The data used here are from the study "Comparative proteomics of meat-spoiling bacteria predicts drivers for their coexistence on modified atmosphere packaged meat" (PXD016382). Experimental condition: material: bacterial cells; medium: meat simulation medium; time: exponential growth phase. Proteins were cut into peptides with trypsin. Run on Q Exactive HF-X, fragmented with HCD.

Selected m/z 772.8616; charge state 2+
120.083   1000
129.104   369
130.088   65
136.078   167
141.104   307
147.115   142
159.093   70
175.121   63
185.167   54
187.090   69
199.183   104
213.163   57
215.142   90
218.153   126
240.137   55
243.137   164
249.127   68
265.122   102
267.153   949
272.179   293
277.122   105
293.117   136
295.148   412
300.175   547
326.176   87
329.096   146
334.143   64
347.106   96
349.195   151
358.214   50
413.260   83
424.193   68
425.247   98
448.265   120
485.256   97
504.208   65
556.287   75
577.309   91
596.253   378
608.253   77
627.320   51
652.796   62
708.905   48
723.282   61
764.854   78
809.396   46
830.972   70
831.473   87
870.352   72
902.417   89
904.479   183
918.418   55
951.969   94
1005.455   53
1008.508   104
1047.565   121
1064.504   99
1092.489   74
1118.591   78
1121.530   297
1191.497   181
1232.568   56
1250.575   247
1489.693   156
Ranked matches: {"FFEGC[Carbamidomethyl]MPVEVMAK": "99%"}
Modifications: carbamidomethylation on C5
Molecular formula: C69H105N15O19S3
Calculated mass: 1543.6873 Da
Matched intensity: 53%
Protein: Methylenetetrahydrofolate--tRNA-(uracil-5-)-methyltransferase TrmFO (trmFO, A0AAW8RB94)
Species: Carnobacterium divergens
Measured neutral mass: 1543.709 Da
Peaks accounted for:
120.083 → imm. F
129.104 → y1-H2O
130.088 → y1-NH3
147.115 → y1
218.153 → y2
249.127 → internal FE-CO
267.153 → a2
277.122 → internal FE
295.148 → b2
326.176 → internal PVE
329.096 → internal EGC[Carbamidomethyl]-H2O
334.143 → internal FEG
347.106 → internal EGC[Carbamidomethyl]
349.195 → y3
424.193 → b3
425.247 → internal PVEV
448.265 → y4
556.287 → internal PVEVM
577.309 → y5
904.479 → y8
1064.504 → y9
1121.530 → y10
1232.568 → y11-H2O
1250.575 → y11